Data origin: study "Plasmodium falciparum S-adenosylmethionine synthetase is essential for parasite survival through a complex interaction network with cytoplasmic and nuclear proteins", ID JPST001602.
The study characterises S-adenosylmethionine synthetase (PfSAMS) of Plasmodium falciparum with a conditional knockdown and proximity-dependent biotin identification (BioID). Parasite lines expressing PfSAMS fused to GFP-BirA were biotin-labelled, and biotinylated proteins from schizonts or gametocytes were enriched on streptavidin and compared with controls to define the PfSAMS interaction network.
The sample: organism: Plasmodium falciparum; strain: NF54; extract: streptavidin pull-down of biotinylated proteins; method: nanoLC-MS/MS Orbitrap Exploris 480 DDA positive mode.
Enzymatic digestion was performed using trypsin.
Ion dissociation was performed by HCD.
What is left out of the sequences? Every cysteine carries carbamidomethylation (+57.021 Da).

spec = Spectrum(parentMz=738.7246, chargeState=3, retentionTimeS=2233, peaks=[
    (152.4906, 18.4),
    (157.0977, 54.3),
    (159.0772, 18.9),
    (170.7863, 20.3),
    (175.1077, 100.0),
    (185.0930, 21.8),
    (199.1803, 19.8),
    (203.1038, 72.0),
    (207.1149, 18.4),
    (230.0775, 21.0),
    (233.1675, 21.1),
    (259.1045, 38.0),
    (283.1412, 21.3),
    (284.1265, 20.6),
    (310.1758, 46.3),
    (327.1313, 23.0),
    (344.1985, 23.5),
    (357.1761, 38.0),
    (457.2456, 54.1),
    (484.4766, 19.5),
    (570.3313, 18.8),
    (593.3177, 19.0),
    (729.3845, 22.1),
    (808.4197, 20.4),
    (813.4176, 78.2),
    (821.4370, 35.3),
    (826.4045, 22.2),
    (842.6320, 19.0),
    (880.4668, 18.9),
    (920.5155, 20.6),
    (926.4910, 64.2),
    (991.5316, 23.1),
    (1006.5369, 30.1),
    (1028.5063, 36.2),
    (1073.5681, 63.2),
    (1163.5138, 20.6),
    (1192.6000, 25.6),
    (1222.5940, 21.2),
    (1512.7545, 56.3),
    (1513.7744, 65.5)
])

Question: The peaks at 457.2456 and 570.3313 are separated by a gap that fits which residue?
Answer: The interval measures 113.0857 and matches leucine or isoleucine (L/I), residue mass 113.0841.

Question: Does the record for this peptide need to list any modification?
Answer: Modifications to report: none.

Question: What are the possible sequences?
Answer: TTGSNIKPNDIFINEIFYK
Probability: 0.99

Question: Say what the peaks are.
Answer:
159.08 int(TG)
175.11 a2
185.09 b2-H2O
203.10 b2
230.08 int(ND)
259.10 int(GSN)
310.18 y2
327.13 int(PND)
357.18 int(INE)
457.25 y3
570.33 y4
813.42 y6
926.49 y7
1006.54 y17++
1028.51 b10
1073.57 y8

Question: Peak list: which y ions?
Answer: y2, y3, y4, y6, y7, y8 and y17.